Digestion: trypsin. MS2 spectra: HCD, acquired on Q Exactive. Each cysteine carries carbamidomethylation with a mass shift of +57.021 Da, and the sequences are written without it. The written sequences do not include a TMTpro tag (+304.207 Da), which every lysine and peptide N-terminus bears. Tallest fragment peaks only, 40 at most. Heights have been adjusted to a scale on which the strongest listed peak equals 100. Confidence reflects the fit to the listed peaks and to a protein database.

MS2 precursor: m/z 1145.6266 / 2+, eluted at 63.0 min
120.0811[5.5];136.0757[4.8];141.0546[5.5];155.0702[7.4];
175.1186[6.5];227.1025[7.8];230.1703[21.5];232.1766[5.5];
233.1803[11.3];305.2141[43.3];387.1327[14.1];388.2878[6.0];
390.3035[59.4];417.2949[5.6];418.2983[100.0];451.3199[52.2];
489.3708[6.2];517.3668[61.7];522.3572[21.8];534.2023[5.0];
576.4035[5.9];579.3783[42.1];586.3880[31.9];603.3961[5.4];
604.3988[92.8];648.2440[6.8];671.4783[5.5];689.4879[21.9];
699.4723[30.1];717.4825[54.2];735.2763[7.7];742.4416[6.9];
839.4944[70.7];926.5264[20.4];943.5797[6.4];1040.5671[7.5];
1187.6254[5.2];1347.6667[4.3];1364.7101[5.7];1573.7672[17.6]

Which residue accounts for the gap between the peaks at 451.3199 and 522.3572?
The two peaks differ by 71.0373; this matches alanine (A), residue mass 71.0371.

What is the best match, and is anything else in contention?
IVSLPECFNSPYGAK
Reliability: very high, 99%
Close rivals: nothing close

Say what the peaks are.
- 451.3199: y1
- 522.3572: y2
- 579.3783: y3
- 742.4416: y4
- 839.4944: y5
- 926.5264: y6
- 1040.5671: y7
- 1347.6667: y9
- 1573.7672: y11
- 418.2983: b1
- 517.3668: b2
- 604.3988: b3
- 717.4825: b4
- 943.5797: b6
- 1364.7101: b9
- 586.3880: b3-H2O
- 699.4723: b4-H2O
- 390.3035: a1
- 489.3708: a2
- 576.4035: a3
- 689.4879: a4
- 227.1025: internal-PE
- 387.1327: internal-PEC
- 534.2023: internal-PECF
- 648.2440: internal-PECFN
- 735.2763: internal-PECFNS
- 120.0811: immonium F
- 136.0757: immonium Y
- 305.2141: intact tag

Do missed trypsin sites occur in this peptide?
Missed sites: 0.